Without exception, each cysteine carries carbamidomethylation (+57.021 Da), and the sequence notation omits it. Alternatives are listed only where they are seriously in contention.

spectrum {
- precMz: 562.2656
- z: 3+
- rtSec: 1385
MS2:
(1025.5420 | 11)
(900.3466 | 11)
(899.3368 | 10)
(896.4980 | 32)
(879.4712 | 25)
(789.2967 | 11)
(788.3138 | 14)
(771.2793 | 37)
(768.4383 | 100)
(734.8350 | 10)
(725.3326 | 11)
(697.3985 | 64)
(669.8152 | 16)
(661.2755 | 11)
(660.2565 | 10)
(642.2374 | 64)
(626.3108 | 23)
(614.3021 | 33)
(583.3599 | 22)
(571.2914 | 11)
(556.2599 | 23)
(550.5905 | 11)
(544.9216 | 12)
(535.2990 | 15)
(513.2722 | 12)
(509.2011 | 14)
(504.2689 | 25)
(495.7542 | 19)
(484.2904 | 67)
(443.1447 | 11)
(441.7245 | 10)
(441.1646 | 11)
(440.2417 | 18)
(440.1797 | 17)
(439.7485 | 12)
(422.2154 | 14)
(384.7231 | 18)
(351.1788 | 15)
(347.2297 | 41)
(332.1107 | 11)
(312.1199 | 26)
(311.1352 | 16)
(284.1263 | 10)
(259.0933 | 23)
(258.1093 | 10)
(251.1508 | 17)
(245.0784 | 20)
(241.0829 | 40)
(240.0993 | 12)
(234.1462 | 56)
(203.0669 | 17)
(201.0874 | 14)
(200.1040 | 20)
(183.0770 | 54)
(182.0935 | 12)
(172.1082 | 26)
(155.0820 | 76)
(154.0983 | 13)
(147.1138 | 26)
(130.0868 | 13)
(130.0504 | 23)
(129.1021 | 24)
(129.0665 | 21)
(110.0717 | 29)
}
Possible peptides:
1. QAEESDEQANVHLSK: 99%
Modified residues: none | Molecular formula: C68H109N21O29 | Calculated mass: 1683.7700 Da | Share of listed intensity explained: 80% | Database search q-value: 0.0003 | Residues the ladder does not order: Q1-A2, S5-D6
Identified fragments:
147.1138 → y1
234.1462 → y2
347.2297 → y3
484.2904 → y4
583.3599 → y5
697.3985 → y6
768.4383 → y7
384.7231 → y7 2+
896.4980 → y8
1025.5420 → y9
513.2722 → y9 2+
614.3021 → y11 2+
200.1040 → b2
660.2565 → b6
789.2967 → b7
129.1021 → y1-H2O
130.0868 → y1-NH3
879.4712 → y8-NH3
439.7485 → y8-H2O 2+
440.2417 → y8-NH3 2+
504.2689 → y9-H2O 2+
669.8152 → y12-H2O 2+
734.8350 → y13-NH3 2+
182.0935 → b2-H2O
183.0770 → b2-NH3
311.1352 → b3-H2O
312.1199 → b3-NH3
440.1797 → b4-H2O
441.1646 → b4-NH3
642.2374 → b6-H2O
771.2793 → b7-H2O
899.3368 → b8-H2O
661.2755 → b12-NH3 2+
172.1082 → a2
556.2599 → precursor-H2O 3+
201.0874 → AE internal
203.0669 → SD internal
240.0993 → EQ-H2O internal
241.0829 → EE-H2O internal
245.0784 → DE internal
251.1508 → HL internal
258.1093 → EQ internal
259.0933 → EE internal
332.1107 → ESD internal
351.1788 → NVH internal
422.2154 → ANVH internal
110.0717 → Imm-H
900.3466 → b8-H2O 13C

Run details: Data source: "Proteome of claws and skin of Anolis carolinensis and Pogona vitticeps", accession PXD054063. The study covers Anolis carolinensis and Pogona vitticeps. The study tests whether genes linked to claws (hair keratin homologs and epidermal differentiation complex genes EDYM1 and EDCCs) are expressed as proteins in lizard claws. Claws or claw-bearing toes and skin of the green anole and bearded dragon were compared by shotgun proteomics. Sample conditions: material: back skin. Digestion protease: trypsin. Fragmentation: HCD; instrument: Orbitrap Exploris 480.